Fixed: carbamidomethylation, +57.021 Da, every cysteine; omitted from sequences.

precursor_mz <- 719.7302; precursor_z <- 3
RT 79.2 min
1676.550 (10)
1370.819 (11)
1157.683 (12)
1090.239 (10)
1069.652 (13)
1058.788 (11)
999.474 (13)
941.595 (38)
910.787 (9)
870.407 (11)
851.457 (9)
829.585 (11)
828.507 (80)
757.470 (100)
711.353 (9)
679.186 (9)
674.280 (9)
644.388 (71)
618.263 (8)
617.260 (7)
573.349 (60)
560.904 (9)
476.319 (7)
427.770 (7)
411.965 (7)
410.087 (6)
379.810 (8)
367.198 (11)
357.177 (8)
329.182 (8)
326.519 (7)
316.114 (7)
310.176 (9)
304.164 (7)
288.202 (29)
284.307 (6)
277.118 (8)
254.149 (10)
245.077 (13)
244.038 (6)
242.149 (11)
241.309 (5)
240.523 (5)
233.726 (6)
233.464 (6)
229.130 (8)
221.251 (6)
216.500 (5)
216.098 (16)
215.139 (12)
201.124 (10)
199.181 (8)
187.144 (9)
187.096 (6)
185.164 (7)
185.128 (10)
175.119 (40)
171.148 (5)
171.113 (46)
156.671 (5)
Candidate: AVADEMGITLSQLAIAWVLR
How sure: near certain
Modified residues: none | Formula: C97H161N25O28S | Calculated mass: 2156.1664 Da | Precursor error: +1.1 ppm | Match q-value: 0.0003 | Taxon: Acetivibrio thermocellus | Neutral mass: 2156.169 Da
Peak labels:
1676.550 (10) = unassigned
1370.819 (11) = y12
1157.683 (12) = unassigned
1090.239 (10) = unassigned
1069.652 (13) = y9
1058.788 (11) = unassigned
999.474 (13) = unassigned
941.595 (38) = y8
910.787 (9) = unassigned
870.407 (11) = b9-H2O
851.457 (9) = unassigned
829.585 (11) = unassigned
828.507 (80) = y7
757.470 (100) = y6
711.353 (9) = unassigned
679.186 (9) = unassigned
674.280 (9) = b7
644.388 (71) = y5
618.263 (8) = unassigned
617.260 (7) = b6
573.349 (60) = y4
560.904 (9) = unassigned
476.319 (7) = unassigned
427.770 (7) = unassigned
411.965 (7) = unassigned
410.087 (6) = unassigned
379.810 (8) = unassigned
367.198 (11) = unassigned
357.177 (8) = b4
329.182 (8) = a4
326.519 (7) = unassigned
316.114 (7) = int. ADE
310.176 (9) = unassigned
304.164 (7) = unassigned
288.202 (29) = y2
284.307 (6) = unassigned
277.118 (8) = unassigned
254.149 (10) = unassigned
245.077 (13) = int. DE
244.038 (6) = unassigned
242.149 (11) = b3
241.309 (5) = unassigned
240.523 (5) = unassigned
233.726 (6) = unassigned
233.464 (6) = unassigned
229.130 (8) = unassigned
221.251 (6) = unassigned
216.500 (5) = unassigned
216.098 (16) = int. SQ
215.139 (12) = int. IT
201.124 (10) = int. LS
199.181 (8) = unassigned
187.144 (9) = int. IT-CO
187.096 (6) = unassigned
185.164 (7) = unassigned
185.128 (10) = int. LA
175.119 (40) = y1
171.148 (5) = unassigned
171.113 (46) = b2
156.671 (5) = unassigned

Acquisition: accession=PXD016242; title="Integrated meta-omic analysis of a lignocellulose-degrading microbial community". Proteins were proteolysed with trypsin. Fragmentation by HCD; spectra measured on Q Exactive.